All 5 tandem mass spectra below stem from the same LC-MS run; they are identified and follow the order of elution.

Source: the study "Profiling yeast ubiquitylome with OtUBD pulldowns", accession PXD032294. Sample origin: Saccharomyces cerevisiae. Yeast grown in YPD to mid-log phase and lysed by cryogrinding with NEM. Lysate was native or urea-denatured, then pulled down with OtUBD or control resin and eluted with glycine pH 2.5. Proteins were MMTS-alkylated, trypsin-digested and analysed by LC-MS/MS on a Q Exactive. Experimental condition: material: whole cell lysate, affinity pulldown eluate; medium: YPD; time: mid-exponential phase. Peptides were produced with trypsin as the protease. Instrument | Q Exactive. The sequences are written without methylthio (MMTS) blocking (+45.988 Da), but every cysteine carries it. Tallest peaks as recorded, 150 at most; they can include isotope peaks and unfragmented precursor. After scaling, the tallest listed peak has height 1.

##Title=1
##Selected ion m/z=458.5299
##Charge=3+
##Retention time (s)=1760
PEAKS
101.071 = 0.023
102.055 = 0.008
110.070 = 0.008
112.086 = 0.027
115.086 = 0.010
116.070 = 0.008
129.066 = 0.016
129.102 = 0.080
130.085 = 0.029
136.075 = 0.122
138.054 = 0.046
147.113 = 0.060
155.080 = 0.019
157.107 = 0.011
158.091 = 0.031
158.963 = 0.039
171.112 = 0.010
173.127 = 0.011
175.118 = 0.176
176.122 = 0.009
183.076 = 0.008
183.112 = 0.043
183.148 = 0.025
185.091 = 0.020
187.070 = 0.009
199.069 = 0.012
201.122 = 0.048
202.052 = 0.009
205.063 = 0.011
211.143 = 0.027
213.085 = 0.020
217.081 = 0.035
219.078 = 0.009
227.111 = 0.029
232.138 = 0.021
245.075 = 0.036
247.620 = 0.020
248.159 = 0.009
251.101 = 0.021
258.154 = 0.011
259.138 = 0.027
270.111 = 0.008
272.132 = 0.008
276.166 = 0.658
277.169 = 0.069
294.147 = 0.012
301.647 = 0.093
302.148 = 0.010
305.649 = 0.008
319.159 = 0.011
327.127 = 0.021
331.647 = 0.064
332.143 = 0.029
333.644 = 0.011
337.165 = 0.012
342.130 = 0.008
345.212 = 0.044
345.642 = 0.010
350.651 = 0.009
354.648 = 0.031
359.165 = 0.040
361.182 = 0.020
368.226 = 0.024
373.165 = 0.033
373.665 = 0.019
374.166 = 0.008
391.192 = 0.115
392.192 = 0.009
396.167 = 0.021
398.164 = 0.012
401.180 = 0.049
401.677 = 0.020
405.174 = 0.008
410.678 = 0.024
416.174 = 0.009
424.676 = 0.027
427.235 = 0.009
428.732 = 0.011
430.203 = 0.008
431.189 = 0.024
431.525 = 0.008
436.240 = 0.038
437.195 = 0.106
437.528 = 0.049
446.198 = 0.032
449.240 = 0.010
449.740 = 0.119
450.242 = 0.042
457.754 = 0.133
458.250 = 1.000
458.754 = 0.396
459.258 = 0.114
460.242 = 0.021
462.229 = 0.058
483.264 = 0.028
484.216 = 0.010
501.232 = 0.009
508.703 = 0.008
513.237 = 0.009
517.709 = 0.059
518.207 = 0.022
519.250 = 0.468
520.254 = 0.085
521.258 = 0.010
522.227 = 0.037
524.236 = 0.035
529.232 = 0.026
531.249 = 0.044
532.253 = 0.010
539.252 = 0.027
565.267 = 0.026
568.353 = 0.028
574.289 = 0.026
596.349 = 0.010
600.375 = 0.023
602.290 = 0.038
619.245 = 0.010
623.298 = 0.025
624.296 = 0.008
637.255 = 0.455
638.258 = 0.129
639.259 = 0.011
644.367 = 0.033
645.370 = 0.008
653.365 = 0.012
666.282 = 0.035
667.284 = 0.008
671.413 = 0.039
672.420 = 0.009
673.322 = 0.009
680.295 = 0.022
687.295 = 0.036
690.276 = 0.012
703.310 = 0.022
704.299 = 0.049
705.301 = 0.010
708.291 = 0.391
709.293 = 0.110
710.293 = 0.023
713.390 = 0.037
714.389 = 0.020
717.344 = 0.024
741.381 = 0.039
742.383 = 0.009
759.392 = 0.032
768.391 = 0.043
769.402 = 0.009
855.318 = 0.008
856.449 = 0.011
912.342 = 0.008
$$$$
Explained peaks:
- y1, 175.118
- y2, 276.166
- y3, 391.192
- y4, 462.229
- y5, 519.250
- y6, 666.282
- y6(2+), 333.644
- b3, 359.165
- b4, 522.227
- b5, 637.255
- b6, 708.291
- b6(2+), 354.648
- b7, 855.318
- b8, 912.342
- y1-H2O, 157.107
- y1-NH3, 158.091
- y2-H2O, 258.154
- y2-NH3, 259.138
- y6-CH4SO, 602.290
- y6-CH4SO(2+), 301.647
- y7-CH4SO, 673.322
- b2-NH3, 227.111
- b5-H2O, 619.245
- b6-H2O, 690.276
- b6-H2O(2+), 345.642
- a6, 680.295
- prec-CH4SO(3+), 437.195
- internal GA-CO, 101.071
- internal GA, 129.066
- internal DA, 187.070
- internal DT-H2O, 199.069
- internal M(ox)G, 205.063
- internal DT, 217.081
- internal AM(ox), 219.078
- internal RD, 272.132
- immonium R-NH3, 112.086
- immonium Y, 136.075
- y1 iso1, 176.122
- y2 iso1, 277.169
- y6-CH4SO(2+) iso1, 302.148
- y3 iso1, 392.192
- prec-CH4SO(3+) iso1, 437.528
- y5 iso1, 520.254
- y5 iso2, 521.258
- b5 iso1, 638.258
- b5 iso2, 639.259
- y6 iso1, 667.284
- b6 iso1, 709.293
- b6 iso2, 710.293
Rank 1: SRDYDAM(ox)GADTR
Chance of being right: 0.99
Further peaks fit a co-eluting peptide: RTPQIGDK, 2+, precursor 457.76. Ions: y1 147.113, y3 319.159, b4 483.264, b5 596.349, b6 653.365, b7 768.391

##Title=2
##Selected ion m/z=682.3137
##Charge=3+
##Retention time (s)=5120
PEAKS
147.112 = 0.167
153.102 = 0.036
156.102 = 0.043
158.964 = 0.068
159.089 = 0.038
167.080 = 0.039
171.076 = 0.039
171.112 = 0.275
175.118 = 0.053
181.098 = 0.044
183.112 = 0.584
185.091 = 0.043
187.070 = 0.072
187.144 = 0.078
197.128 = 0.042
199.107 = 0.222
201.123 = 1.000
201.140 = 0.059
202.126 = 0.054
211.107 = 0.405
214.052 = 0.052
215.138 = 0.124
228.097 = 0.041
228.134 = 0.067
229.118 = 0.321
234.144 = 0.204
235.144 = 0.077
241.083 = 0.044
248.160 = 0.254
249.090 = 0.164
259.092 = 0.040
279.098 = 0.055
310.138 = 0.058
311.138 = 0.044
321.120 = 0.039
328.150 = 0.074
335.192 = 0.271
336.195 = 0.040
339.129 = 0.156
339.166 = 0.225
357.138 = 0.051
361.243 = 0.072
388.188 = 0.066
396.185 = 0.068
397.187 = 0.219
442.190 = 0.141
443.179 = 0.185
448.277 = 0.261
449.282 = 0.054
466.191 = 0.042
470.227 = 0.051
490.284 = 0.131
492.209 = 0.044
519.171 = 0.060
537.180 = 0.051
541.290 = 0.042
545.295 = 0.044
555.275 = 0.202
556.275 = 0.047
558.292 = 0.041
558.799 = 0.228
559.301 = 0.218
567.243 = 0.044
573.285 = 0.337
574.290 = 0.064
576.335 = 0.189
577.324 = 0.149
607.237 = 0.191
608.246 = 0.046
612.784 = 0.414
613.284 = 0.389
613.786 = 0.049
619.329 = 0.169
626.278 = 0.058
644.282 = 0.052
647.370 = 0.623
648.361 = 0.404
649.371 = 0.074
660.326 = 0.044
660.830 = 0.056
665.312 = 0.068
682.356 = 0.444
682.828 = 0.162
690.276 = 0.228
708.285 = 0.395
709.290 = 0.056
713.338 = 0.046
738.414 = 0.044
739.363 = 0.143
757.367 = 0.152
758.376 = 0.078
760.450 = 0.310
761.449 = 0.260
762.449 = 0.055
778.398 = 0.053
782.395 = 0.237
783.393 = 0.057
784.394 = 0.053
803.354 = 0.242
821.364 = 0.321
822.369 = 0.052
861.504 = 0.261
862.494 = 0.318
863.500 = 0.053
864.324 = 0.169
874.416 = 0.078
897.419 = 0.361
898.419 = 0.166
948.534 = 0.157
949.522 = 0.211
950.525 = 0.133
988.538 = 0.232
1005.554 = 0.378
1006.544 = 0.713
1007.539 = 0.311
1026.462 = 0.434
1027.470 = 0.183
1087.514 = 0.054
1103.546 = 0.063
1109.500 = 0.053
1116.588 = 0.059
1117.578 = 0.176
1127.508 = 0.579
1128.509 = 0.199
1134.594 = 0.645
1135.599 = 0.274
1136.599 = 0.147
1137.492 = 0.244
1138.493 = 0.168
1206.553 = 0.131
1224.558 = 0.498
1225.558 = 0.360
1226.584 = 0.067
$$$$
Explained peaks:
- y1, 147.112
- y2, 248.160
- y3, 361.243
- y4, 490.284
- y5, 619.329
- y6, 782.395
- y7, 897.419
- y8, 1026.462
- y9, 1127.508
- y10, 1224.558
- y10(2+), 612.784
- b2, 249.090
- b4, 492.209
- b5, 607.237
- b6, 708.285
- b7, 821.364
- y9-H2O, 1109.500
- y10-H2O, 1206.553
- y11-H2O(2+), 660.326
- b2-CH4SO, 185.091
- b6-H2O, 690.276
- b7-CH4SO, 757.367
- b7-H2O, 803.354
- internal PTE-H2O, 310.138
- internal PTE, 328.150
- internal PTED, 443.179
- internal EDYE, 537.180
- b5 iso1, 608.246
- y10(2+) iso1, 613.284
- y10(2+) iso2, 613.786
- y11-H2O(2+) iso1, 660.830
- b6 iso1, 709.290
- b7-CH4SO iso1, 758.376
- y6 iso1, 783.393
- y6 iso2, 784.394
- b7 iso1, 822.369
- y7 iso1, 898.419
- y8 iso1, 1027.470
- y9 iso1, 1128.509
- y10 iso1, 1225.558
Rank 1: TM(ox)KDDTIPTEDYEEITK
Chance of being right: 0.99

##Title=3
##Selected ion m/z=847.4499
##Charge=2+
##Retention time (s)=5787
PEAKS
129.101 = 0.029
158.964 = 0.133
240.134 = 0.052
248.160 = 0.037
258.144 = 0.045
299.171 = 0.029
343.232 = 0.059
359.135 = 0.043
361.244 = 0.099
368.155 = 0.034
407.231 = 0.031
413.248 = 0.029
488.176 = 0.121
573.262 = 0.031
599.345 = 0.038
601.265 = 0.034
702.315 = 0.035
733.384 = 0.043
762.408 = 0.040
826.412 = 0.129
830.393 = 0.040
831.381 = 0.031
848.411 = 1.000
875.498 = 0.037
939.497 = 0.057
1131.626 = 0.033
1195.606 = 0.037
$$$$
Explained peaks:
- y3, 407.231
- y6, 826.412
- y7, 939.497
- y9, 1195.606
- b3, 258.144
- y1-H2O, 129.101
- y3-CH4SO, 343.232
- y5-CH4SO, 599.345
- y6-CH4SO, 762.408
- y7-CH4SO, 875.498
- b3-H2O, 240.134
- internal GLQ, 299.171
Rank 1: LSGLQQQLYQQM(ox)LK
Chance of being right: 0.90

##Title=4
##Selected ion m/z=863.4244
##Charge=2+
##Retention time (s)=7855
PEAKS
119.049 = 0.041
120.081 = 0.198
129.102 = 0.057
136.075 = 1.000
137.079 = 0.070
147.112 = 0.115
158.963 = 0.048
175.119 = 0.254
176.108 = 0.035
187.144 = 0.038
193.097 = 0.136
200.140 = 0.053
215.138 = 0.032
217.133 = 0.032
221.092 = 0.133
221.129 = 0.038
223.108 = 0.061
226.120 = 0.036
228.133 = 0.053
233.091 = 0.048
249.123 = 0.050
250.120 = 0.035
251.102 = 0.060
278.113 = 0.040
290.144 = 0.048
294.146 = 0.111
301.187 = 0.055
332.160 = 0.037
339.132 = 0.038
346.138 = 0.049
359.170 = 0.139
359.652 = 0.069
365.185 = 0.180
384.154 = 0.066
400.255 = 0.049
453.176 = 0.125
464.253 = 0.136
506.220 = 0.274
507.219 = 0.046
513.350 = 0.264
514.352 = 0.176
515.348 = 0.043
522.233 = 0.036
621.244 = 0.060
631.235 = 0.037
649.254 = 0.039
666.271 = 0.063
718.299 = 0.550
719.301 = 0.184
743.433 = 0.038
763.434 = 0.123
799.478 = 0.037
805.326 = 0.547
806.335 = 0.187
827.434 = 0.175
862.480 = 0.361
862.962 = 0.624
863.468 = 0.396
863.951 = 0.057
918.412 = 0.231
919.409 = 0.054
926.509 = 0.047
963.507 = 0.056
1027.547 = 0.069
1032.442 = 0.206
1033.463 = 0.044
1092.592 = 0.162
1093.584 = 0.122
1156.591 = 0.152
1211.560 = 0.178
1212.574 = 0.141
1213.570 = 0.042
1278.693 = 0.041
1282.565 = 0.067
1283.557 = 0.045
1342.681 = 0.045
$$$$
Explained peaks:
- y1, 147.112
- y2, 294.146
- y3, 365.185
- y4, 464.253
- y7, 827.434
- y9, 1027.547
- y10, 1156.591
- y12, 1342.681
- b2, 221.092
- b3, 384.154
- y1-H2O, 129.102
- y3-CH4SO, 301.187
- y4-CH4SO, 400.255
- y7-CH4SO, 763.434
- y10-CH4SO, 1092.592
- y12-CH4SO, 1278.693
- b4-H2O, 453.176
- a2, 193.097
- immonium Y, 136.075
- immonium Y iso1, 137.079
Rank 1: GYYSVETVSYLVAM(ox)K
Chance of being right: 0.99

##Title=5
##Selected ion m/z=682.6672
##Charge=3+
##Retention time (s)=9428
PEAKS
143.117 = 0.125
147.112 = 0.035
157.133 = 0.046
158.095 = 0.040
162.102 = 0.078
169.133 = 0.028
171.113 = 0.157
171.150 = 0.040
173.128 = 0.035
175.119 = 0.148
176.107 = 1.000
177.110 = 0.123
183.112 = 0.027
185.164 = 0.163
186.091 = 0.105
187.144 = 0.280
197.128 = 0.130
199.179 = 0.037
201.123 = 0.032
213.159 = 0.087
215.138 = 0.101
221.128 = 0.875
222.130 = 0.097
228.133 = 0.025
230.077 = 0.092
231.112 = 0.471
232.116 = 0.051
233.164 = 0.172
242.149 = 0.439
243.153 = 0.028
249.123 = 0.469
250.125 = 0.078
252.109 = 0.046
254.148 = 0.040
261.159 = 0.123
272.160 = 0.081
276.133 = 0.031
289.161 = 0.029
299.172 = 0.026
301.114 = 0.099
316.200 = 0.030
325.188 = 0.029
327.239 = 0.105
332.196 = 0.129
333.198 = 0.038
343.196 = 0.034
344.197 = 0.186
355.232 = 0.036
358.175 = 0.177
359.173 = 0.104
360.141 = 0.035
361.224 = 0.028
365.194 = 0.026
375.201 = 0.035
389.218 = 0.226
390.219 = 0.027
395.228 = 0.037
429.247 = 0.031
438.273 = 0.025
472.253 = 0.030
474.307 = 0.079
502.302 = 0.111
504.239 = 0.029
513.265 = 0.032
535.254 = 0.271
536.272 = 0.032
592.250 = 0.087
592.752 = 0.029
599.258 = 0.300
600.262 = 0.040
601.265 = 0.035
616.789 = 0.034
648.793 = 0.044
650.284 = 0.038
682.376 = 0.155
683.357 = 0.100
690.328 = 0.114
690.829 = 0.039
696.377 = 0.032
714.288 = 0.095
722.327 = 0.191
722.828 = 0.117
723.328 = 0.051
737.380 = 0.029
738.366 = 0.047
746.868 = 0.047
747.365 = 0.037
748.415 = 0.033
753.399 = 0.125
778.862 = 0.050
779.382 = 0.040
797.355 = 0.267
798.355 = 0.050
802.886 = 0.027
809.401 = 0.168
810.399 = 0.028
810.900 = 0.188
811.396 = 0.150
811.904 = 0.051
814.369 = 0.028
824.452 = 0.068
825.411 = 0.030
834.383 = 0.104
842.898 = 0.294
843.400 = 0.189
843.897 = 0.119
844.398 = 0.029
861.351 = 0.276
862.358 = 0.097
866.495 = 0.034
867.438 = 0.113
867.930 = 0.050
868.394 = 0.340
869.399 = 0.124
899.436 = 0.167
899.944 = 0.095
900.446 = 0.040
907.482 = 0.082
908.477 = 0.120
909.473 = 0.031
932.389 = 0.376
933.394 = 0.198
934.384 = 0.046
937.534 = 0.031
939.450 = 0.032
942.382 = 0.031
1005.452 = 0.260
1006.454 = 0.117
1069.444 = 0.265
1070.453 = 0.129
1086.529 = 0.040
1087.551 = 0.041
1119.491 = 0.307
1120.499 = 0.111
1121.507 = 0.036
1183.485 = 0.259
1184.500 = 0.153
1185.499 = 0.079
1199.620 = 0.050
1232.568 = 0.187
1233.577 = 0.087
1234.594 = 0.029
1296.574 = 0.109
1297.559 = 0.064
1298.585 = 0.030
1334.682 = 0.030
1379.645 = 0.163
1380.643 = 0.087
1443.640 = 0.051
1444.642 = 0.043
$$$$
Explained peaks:
- y1, 175.119
- y2, 289.161
- y4, 599.258
- y5, 714.288
- y6, 861.351
- y7, 932.389
- y8, 1069.444
- y9, 1183.485
- y9(2+), 592.250
- y10, 1296.574
- y10(2+), 648.793
- y11, 1443.640
- y11(2+), 722.327
- y12(2+), 778.862
- y14(2+), 842.898
- y15(2+), 899.436
- b2, 249.123
- y5-CH4SO, 650.284
- y6-CH4SO, 797.355
- y7-CH4SO, 868.394
- y8-CH4SO, 1005.452
- y9-CH4SO, 1119.491
- y10-CH4SO, 1232.568
- y10-CH4SO(2+), 616.789
- y11-CH4SO, 1379.645
- y11-CH4SO(2+), 690.328
- y12-CH4SO(2+), 746.868
- y14-CH4SO(2+), 810.900
- y14-NH3(2+), 834.383
- y15-CH4SO(2+), 867.438
- b2-H2O, 231.112
- b3-H2O, 344.197
- b5-H2O, 472.253
- a2, 221.128
- internal IGA, 242.149
- internal TIG-H2O, 254.148
- internal TIG, 272.160
- internal AIF, 332.196
- internal TIGA, 343.196
- internal IGAI, 355.232
- internal LNH, 365.194
- internal FLN, 375.201
- internal GAIF, 389.218
- a2 iso1, 222.130
- b2-H2O iso1, 232.116
- internal IGA iso1, 243.153
- b2 iso1, 250.125
- internal AIF iso1, 333.198
- internal GAIF iso1, 390.219
- y9(2+) iso1, 592.752
- y4 iso1, 600.262
- y11-CH4SO(2+) iso1, 690.829
- y11(2+) iso1, 722.828
- y11(2+) iso2, 723.328
- y12-CH4SO(2+) iso1, 747.365
- y6-CH4SO iso1, 798.355
- y14-CH4SO(2+) iso1, 811.396
- y14-CH4SO(2+) iso2, 811.904
- y14(2+) iso1, 843.400
- y14(2+) iso2, 843.897
- y14(2+) iso3, 844.398
- y6 iso1, 862.358
- y7-CH4SO iso1, 869.399
- y15(2+) iso1, 899.944
- y15(2+) iso2, 900.446
- y7 iso1, 933.394
- y8-CH4SO iso1, 1006.454
- y8 iso1, 1070.453
- y9-CH4SO iso1, 1120.499
- y9-CH4SO iso2, 1121.507
- y10-CH4SO iso1, 1233.577
- y11-CH4SO iso1, 1380.643
- y11 iso1, 1444.642
Rank 1: FTIGAIFLNHAFDYM(ox)NR
Chance of being right: 0.99